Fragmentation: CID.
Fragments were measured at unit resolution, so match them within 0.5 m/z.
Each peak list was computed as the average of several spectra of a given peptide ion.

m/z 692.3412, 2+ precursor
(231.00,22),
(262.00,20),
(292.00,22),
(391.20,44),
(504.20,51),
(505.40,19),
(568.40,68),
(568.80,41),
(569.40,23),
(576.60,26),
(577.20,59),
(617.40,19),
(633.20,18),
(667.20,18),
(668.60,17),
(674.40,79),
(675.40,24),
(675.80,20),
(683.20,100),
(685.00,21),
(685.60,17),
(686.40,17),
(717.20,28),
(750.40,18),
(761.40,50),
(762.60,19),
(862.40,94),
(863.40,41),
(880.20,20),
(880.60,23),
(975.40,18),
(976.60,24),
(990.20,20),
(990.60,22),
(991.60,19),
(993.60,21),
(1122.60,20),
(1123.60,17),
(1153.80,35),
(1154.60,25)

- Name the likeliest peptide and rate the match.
  * TEYQTSGLLESR (99%)

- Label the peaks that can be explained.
  prec-H2O++ (683.20), y8 (862.40), y6 (674.40), y10++ (577.20), y4 (504.20), y7 (761.40), y3 (391.20), y8 isotope (863.40), y10 (1153.80), y6 isotope (675.40), b9-NH3 (976.60), b8 (880.60), y9 (990.60), b2 (231.00), b9 (993.60), b10 (1122.60), y2 (262.00), y7 isotope (762.60), y5 (617.40), y4 isotope (505.40), b9-H2O (975.40), b7-NH3 (750.40), b10 isotope (1123.60)

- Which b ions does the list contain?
  b2, b8, b9 and b10.